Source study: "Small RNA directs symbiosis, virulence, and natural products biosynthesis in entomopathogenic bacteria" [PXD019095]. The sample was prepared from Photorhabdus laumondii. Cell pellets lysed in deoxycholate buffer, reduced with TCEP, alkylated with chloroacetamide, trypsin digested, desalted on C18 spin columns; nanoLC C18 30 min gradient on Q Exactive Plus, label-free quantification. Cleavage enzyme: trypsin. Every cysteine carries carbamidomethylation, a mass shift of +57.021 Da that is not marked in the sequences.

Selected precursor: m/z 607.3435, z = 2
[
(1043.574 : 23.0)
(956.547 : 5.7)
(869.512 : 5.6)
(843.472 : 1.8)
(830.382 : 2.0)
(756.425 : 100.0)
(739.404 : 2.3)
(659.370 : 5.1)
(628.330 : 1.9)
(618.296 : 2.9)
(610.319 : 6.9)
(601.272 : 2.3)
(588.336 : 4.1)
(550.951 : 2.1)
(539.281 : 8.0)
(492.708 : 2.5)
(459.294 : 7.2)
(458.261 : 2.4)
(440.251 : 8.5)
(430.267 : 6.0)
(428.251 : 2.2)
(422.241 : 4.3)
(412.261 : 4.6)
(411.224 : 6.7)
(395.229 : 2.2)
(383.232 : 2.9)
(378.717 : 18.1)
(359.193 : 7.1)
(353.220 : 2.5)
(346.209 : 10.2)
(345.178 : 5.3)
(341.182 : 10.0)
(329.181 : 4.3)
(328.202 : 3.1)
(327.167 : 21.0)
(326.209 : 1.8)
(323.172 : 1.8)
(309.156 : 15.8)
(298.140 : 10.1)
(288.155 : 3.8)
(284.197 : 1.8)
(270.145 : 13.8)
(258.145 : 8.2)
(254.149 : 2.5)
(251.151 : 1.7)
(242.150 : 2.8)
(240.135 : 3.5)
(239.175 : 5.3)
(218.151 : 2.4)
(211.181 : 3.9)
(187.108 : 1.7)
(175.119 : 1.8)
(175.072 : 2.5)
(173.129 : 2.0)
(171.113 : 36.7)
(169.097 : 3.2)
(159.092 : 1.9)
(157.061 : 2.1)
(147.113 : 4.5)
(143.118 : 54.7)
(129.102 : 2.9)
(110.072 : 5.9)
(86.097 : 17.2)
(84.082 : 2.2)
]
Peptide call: AVSSLPAEIQAK
P(correct): 99%
Other contenders: none in contention
Formula: C53H92N14O18
Theoretical neutral mass: 1212.6714 Da
Precursor error: +0.9 ppm
Explained intensity: 81%
Backbone bonds with an ion: 10 of 11
Protein match: Cell division protein DamX (damX, A0A6L9JPD2)
Residues: 281-292
Protein's organism: Photorhabdus laumondii
Measured neutral mass: 1212.672 Da
Explained peaks:
84.082 → immonium K-NH3
86.097 → immonium L/I
129.102 → y_1-H2O
143.118 → a_2
147.113 → y_1
157.061 → internal SS-H2O
169.097 → internal PA
171.113 → b_2
175.072 → internal SS
187.108 → internal VS
218.151 → y_2
240.135 → b_3-H2O
242.150 → internal IQ
258.145 → b_3
270.145 → internal SSL-H2O
288.155 → internal SSL
298.140 → internal PAE
327.167 → b_4-H2O
328.202 → y_3-H2O
329.181 → y_3-NH3
345.178 → b_4
346.209 → y_3
378.717 → y_7++
411.224 → internal LPAE
430.267 → a_5
440.251 → b_5-H2O
458.261 → b_5
459.294 → y_4
539.281 → internal PAEIQ
588.336 → y_5
610.319 → internal PAEIQA
659.370 → y_6
739.404 → y_7-NH3
756.425 → y_7
869.512 → y_8
956.547 → y_9
1043.574 → y_10